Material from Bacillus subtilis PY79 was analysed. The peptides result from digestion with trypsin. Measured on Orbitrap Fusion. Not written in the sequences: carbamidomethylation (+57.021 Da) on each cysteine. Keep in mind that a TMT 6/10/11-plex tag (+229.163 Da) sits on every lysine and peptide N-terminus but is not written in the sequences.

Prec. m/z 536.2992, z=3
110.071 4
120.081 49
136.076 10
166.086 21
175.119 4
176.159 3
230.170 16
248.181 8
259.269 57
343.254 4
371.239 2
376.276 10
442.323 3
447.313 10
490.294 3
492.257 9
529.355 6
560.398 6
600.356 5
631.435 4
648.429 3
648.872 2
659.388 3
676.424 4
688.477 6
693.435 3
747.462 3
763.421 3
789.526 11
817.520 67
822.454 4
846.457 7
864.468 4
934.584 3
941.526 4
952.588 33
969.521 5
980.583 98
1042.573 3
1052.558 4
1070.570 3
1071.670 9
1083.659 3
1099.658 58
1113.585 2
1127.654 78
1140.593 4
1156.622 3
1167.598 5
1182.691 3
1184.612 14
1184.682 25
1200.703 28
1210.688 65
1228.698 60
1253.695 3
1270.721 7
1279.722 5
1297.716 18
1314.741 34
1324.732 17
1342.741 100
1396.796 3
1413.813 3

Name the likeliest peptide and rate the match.
TKEYFTNVF
Confidence: 0.99

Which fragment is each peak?
ion	m/z
b7	1342.741
b4	980.583
b5	1127.654
b3	817.520
b6-H2O	1210.688
b6	1228.698
a5	1099.658
F immonium	120.081
a7	1314.741
a4	952.588
a6	1200.703
y1	166.086
b7-H2O	1324.732
intact tag	230.170
a3	789.526
Y immonium	136.076
b2	688.477

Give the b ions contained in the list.
b2, b3, b4, b5, b6 and b7.

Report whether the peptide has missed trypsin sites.
No cut occurred after K2, so the count is 1.

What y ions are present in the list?
y1.